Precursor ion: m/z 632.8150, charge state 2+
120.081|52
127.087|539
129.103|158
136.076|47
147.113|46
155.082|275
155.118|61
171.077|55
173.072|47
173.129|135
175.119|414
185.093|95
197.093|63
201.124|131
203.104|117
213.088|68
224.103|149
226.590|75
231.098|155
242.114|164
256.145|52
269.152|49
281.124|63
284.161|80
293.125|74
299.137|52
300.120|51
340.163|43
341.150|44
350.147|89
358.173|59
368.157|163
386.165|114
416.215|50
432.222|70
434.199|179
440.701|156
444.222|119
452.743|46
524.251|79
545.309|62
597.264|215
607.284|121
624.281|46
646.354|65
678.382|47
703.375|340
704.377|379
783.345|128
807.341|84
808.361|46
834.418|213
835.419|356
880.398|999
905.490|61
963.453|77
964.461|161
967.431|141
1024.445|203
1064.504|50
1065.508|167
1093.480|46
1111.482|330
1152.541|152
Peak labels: 173.129 a2, 175.119 y1, 201.124 b2, 284.161 b3-H2O, 432.222 y3, 545.309 y4, 646.354 y5, 703.375 y6, 834.418 y7, 963.453 y8, 1064.504 y9
Putative peptide: LSTEMGTLQER
Estimated confidence: 99%
PTMs: none; Share of listed intensity explained: 18%; Backbone bonds with an ion: 8 of 10; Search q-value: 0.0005; Source protein: ATP synthase subunit beta, chloroplastic (atpB, P19366); Species: Arabidopsis thaliana; Termini: one end was not made by the enzyme; Stretches of unproven order: L1-S2, Q9-E10

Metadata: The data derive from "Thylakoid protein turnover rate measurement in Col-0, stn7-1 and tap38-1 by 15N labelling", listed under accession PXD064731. Sampled organism(s): Arabidopsis thaliana. The study asks how state transitions affect thylakoid protein turnover in Arabidopsis. In vivo 15N labelling was used to measure turnover rates in wild type Col-0 and in stn7-1 and tap38-1 knockout mutants, which are locked in State I and State II respectively. Only two wild-type runs, at labelling time points T0 and T1, are present here. The proteins were cleaved with trypsin. Recorded with HCD fragmentation (instrument: Orbitrap Exploris 240).